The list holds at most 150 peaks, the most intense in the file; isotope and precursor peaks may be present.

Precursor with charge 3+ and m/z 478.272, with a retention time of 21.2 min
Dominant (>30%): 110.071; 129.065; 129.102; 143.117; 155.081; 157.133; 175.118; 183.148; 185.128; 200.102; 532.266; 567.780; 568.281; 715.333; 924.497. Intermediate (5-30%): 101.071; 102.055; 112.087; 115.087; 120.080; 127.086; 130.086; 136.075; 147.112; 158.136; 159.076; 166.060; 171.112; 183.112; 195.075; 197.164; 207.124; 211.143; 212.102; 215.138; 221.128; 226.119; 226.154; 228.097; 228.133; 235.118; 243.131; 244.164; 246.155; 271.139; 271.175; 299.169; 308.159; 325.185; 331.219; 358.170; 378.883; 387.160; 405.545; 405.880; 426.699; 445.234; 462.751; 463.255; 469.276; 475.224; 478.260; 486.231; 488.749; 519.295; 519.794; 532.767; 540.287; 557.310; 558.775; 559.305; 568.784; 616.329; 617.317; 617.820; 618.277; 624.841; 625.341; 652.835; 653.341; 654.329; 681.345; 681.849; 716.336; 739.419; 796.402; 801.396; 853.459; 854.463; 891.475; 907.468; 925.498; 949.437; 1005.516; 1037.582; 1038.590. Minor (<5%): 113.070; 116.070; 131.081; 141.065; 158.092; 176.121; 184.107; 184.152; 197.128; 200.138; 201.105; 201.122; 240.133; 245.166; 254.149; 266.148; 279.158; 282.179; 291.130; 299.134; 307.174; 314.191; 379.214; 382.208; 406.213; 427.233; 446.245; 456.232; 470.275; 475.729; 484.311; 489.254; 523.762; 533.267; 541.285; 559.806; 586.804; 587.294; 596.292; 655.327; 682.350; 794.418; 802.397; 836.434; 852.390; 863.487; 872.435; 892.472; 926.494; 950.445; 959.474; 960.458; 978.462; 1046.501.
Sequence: ALNPLANNRPQPK
Match confidence: confident, 99%
Other contenders: -
Modified residues: none | Formula: C62H105N21O18 | Backbone bonds with an ion: 9 of 12 | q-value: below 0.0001 | From protein: Tryptophan-rich sensory protein (PTTT1_LOCUS48176, A0A8J9SI43) | Residues the ladder does not order: A1-L2, N8-R9, P10-Q11
What each peak is:
  101.07 immonium Q
  112.09 immonium R-NH3
  129.10 y1-H2O
  130.09 y1-NH3
  147.11 y1
  157.13 a2
  158.14 a2 isotope
  185.13 b2
  226.15 y2-H2O
  244.16 y2
  245.17 y2 isotope
  271.18 a3
  282.18 internal PLA
  299.17 b3
  325.19 internal LNP
  378.88 y10 3+
  379.21 y10 3+ isotope
  427.23 y7 2+
  456.23 internal ANNR
  462.75 y8 2+
  463.26 y8 2+ isotope
  469.28 y4
  519.30 y9 2+
  519.79 y9 2+ isotope
  559.31 y10-NH3 2+
  559.81 y10-NH3 2+ isotope
  586.80 b11-NH3 2+
  616.33 y11-NH3 2+
  624.84 y11 2+
  625.34 y11 2+ isotope
  739.42 y6
  836.43 y7-NH3
  853.46 y7
  854.46 y7 isotope
  907.47 y8-NH3
  924.50 y8
  925.50 y8 isotope
  926.49 y8 2nd isotope
  1037.58 y9
  1038.59 y9 isotope

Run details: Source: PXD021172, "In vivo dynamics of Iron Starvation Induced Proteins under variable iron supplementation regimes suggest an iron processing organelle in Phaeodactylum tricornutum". Source species: Phaeodactylum tricornutum. Experimental condition: material: cells. Proteolysis was carried out with trypsin. Tandem mass spectra were obtained on Q Exactive Plus.